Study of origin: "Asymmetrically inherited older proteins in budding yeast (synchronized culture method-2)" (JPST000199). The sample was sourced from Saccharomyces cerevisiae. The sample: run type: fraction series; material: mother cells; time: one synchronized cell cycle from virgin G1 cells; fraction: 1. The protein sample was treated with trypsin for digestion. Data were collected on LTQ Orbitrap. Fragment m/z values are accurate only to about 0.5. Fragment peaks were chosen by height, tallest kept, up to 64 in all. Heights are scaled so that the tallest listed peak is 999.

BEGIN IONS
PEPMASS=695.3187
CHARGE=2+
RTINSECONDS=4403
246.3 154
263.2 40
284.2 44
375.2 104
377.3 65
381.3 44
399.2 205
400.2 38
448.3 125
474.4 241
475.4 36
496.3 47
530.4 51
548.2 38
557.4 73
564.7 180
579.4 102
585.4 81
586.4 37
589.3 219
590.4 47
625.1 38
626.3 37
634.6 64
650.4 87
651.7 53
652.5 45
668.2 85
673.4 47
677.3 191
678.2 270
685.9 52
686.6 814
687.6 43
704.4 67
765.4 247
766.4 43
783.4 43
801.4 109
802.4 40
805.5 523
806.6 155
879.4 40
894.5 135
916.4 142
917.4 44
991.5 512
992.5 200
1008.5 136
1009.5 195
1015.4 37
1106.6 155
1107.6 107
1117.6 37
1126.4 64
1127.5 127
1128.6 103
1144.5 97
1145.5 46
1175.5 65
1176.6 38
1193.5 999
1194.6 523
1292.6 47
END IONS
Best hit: PVSDWTDDVEAR (99%)
PTMs: none | Elemental formula: C59H88N16O23 | Error: +1.5 ppm | Share of listed intensity explained: 69% | Neutral mass: 1388.623 Da
Fragment assignments: y2 (246.3), b3 (284.2), y3 (375.2), b4-H2O (381.3), b4 (399.2), b4 iso1 (400.2), y4 (474.4), y4 iso1 (475.4), y8(2+) (496.3), a5 (557.4), b5 (585.4), b5 iso1 (586.4), y5 (589.3), y5 iso1 (590.4), precursor-H2O(2+) (686.6), y6 (704.4), b7-H2O (783.4), b7 (801.4), b7 iso1 (802.4), y7 (805.5), y7 iso1 (806.6), b8 (916.4), b8 iso1 (917.4), y8 (991.5), y8 iso1 (992.5), b9 (1015.4), y9 (1106.6), y9 iso1 (1107.6), b10 (1144.5), b10 iso1 (1145.5), y10-H2O (1175.5), y10 (1193.5), y10 iso1 (1194.6), y11 (1292.6)